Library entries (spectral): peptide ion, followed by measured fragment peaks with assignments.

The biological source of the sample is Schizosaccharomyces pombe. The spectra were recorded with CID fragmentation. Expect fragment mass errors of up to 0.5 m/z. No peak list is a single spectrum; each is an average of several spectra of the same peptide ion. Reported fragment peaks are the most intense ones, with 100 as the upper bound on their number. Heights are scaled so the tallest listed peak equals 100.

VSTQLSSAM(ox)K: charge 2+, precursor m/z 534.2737
```text
* (187.20 : 1)
* (212.20 : 2)
* (213.20 : 1)
* (230.20 : 3)
* (270.30 : 2)
* (288.30 : 2)
* (294.20 : 3) y(2)
* (299.30 : 2)
* (305.90 : 1)
* (308.40 : 1)
* (325.20 : 2)
* (329.20 : 1)
* (341.30 : 1)
* (343.20 : 1)
* (365.20 : 3) y(3)
* (380.10 : 2)
* (380.90 : 1)
* (382.30 : 1)
* (390.90 : 2)
* (398.00 : 2)
* (400.50 : 4)
* (402.10 : 8)
* (402.80 : 2)
* (405.50 : 2)
* (409.60 : 1)
* (412.20 : 2)
* (414.40 : 4)
* (415.30 : 1)
* (416.20 : 2) b(4)
* (418.00 : 2)
* (420.80 : 1)
* (423.40 : 22)
* (423.90 : 5)
* (430.20 : 2)
* (432.30 : 100) y(8)-H2O²⁺
* (432.80 : 18)
* (435.90 : 1)
* (441.20 : 19) y(8)²⁺
* (441.90 : 4)
* (443.00 : 1)
* (446.60 : 3)
* (449.40 : 1)
* (452.30 : 14) y(4)
* (453.10 : 2) y(4)+i
* (457.30 : 2)
* (460.30 : 2)
* (467.20 : 2)
* (475.40 : 9)
* (476.20 : 3)
* (481.00 : 3)
* (482.90 : 1)
* (484.60 : 6)
* (485.50 : 2)
* (491.30 : 4)
* (493.20 : 5)
* (494.10 : 2)
* (495.30 : 1)
* (497.80 : 4)
* (498.80 : 18)
* (499.90 : 2)
* (501.10 : 3)
* (502.40 : 5)
* (503.60 : 2)
* (507.60 : 5)
* (516.20 : 88)
* (517.00 : 15)
* (539.10 : 4) y(5)
* (570.30 : 2)
* (580.50 : 1)
* (581.40 : 2)
* (588.40 : 2)
* (598.30 : 4) b(6)-H2O
* (599.30 : 1)
* (616.30 : 3) b(6)
* (617.30 : 1) b(6)+i
* (652.30 : 22) y(6)
* (653.30 : 7) y(6)+i
* (685.40 : 1)
* (703.30 : 1)
* (763.50 : 1)
* (764.40 : 1)
* (780.40 : 8) y(7)
* (781.40 : 2) y(7)+i
* (881.30 : 10) y(8)
* (882.60 : 4)
* (885.50 : 1)
* (891.40 : 6)
* (892.50 : 2)
* (903.50 : 1)
* (904.70 : 2)
* (921.60 : 2) b(9)
* (968.50 : 3) y(9)
```
Assignment confidence: 99%